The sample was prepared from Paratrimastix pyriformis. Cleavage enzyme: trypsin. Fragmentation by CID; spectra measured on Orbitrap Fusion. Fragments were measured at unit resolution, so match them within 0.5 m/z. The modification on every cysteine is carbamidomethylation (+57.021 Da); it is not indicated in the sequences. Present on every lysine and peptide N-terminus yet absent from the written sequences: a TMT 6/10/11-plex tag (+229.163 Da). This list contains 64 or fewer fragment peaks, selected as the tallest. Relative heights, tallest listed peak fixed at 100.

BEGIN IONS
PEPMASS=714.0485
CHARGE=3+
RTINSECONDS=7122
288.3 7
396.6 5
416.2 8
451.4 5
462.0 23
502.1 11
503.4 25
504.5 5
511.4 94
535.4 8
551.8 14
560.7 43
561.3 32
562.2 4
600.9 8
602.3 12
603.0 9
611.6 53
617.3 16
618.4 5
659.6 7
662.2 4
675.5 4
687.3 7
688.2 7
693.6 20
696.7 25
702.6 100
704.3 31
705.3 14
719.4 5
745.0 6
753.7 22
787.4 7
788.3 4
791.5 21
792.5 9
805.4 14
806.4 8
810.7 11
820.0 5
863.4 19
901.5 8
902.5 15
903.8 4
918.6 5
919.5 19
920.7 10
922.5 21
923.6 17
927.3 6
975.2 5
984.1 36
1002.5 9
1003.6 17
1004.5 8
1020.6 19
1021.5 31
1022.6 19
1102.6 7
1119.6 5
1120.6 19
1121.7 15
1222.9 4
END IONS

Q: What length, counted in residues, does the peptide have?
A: The peptide has 17 residues.

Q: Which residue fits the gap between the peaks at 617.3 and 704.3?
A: For a gap of 87.0, the match is serine (S), with residue mass 87.0.

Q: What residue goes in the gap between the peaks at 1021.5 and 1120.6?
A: The two peaks differ by 99.1; this matches valine (V), residue mass 99.1.

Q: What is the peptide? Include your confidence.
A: VYGIEMVVTNTSNSQLR
Chance of being right: 99%
Close rivals: none

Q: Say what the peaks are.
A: 288.3 y2 | 416.2 y3 | 451.4 y8-18^2 | 462.0 b6^2 | 503.4 y4 | 504.5 y4+i | 560.7 y10^2 or b8^2 | 600.9 y11-18^2 | 611.6 b9^2 | 617.3 y5 | 618.4 y5+i | 659.6 b10-18^2 | 675.5 y12^2 | 687.3 y6-17 | 704.3 y6 | 705.3 y6+i | 791.5 b5 | 792.5 b5+i | 805.4 y7 | 806.4 y7+i | 863.4 b14^2 | 901.5 y8-18 | 919.5 y8 | 920.7 y8+i | 922.5 b6 | 1002.5 y9-18 | 1003.6 b7-18 | 1004.5 b7-18+i | 1020.6 y9 | 1021.5 b7 | 1022.6 b7+i | 1119.6 y10 | 1120.6 b8 | 1121.7 b8+i

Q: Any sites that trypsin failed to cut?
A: There are none.

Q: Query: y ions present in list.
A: y2, y3, y4, y5, y6, y7, y8, y9, y10 and y12.

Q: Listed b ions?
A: b5, b6, b7, b8, b9 and b14.

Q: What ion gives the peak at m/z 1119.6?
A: mz=1119.6; ion=y10; description=the last 10 residues (VTNTSNSQLR), charge 1+